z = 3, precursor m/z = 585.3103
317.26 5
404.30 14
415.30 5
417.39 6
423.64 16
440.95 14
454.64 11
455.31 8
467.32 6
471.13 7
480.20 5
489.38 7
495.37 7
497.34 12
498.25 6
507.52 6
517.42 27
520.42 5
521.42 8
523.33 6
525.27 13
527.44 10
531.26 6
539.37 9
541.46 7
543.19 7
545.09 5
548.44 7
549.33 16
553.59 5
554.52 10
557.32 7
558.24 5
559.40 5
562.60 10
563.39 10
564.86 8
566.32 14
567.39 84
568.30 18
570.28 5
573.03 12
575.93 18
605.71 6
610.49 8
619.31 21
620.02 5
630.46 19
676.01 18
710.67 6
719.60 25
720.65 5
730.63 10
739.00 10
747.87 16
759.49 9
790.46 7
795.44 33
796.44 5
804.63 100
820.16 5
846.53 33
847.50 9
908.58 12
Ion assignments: 317.26: y3 | 404.30: y4 | 517.42: y5 | 630.46: y6 | 759.49: y7 | 846.53: y8 | 795.44: b7 | 908.58: b8 | 454.64: b8^2 | 619.31: b11^2 | 676.01: b12^2 | 719.60: b13^2 | 747.87: b14^2 | 804.63: b15^2 | 610.49: b11-H2O^2 | 739.00: b14-H2O^2 | 847.50: y8 isotope
Peptide candidates: {"SGKTEEYISELISGIK": "99%"}
Formula: C77H128N18O28
Precursor error: -3.1 ppm
Explained intensity: 44%
Backbone bonds with an ion: 9 of 15
Neutral mass: 1752.909 Da

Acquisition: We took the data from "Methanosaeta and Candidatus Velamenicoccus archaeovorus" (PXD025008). Sample details: run type: fraction series; organism: Methanosaeta and Candidatus Velamenicoccus archaeovorus (enrichment culture); material: cells; medium: methanogenic medium with limonene as carbon source; fraction: gel slice 02. Cleaved with trypsin. Fragmentation: CID; instrument: LTQ Orbitrap Velos. MS2 resolution: low (0.5 m/z tolerance).